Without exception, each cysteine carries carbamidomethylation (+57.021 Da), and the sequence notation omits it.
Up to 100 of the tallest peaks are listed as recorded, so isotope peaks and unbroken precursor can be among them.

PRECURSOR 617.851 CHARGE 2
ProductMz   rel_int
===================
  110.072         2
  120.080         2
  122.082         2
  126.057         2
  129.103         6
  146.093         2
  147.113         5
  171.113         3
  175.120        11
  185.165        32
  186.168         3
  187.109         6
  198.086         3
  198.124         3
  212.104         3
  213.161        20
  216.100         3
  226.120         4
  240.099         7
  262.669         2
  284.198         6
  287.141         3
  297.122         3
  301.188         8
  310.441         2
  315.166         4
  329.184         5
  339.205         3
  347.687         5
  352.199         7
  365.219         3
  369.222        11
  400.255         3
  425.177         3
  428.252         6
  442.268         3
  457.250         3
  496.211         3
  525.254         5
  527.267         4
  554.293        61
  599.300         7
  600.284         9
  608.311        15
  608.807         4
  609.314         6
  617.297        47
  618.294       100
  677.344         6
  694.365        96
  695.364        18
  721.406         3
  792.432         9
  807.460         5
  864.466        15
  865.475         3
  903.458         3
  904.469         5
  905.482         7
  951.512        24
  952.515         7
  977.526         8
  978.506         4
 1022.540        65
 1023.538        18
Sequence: LVASGIPNNPPR, confident
Chemical formula: C54H91N17O16 | Theoretical neutral mass: 1233.6830 Da | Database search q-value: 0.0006
Assigned peaks:
mz,ion
175.120,y1
369.222,y3
694.365,y6
347.687,y6++
807.460,y7
864.466,y8
951.512,y9
1022.540,y10
213.161,b2
284.198,b3
428.252,b5
352.199,y3-NH3
677.344,y6-NH3
185.165,a2
400.255,a5
171.113,internal-VA
212.104,internal-PN
216.100,internal-ASG
315.166,internal-VASG
329.184,internal-ASGI
186.168,a2 13C
695.364,y6 13C
865.475,y8 13C
952.515,y9 13C
1023.538,y10 13C

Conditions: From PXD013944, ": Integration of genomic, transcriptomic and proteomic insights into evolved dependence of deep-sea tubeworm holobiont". Experimental condition: organism: Paraescarpia echinospica with endosymbiont; material: trophosome; setting: deep-sea cold seep. Protease used: trypsin. Spectra were acquired on LTQ Orbitrap.